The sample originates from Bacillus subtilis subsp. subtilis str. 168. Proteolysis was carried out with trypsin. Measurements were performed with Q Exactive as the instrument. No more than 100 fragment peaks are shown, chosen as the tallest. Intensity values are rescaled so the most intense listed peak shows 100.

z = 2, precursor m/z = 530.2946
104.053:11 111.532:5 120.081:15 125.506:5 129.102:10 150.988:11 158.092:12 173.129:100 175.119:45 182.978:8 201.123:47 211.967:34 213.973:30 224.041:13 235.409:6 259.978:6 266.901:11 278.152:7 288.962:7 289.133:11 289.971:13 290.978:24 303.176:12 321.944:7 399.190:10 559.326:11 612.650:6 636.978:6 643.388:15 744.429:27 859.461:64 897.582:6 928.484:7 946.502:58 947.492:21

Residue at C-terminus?
Arginine (R).

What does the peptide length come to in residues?
Its length is 9 residues.

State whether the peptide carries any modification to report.
No modifications to list.

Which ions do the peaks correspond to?
173.129 a2
859.461 y7
946.502 y8
201.123 b2
175.119 y1
744.429 y6
643.388 y5
158.092 y1-NH3
303.176 y2
399.190 b4-H2O
928.484 y8-H2O

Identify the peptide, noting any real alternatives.
ISDTLNIQR
Assignment confidence: near certain

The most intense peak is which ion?
That's a2 at m/z 173.129, in other words the first 2 residues (IS), charge 1+, minus CO.

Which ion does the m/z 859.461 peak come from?
What appears at m/z 859.461 is y7, namely the last 7 residues (DTLNIQR), charge 1+.

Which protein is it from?
Teichoic acid glycerol-phosphate primase (tagB, P27621), residues 203 to 211.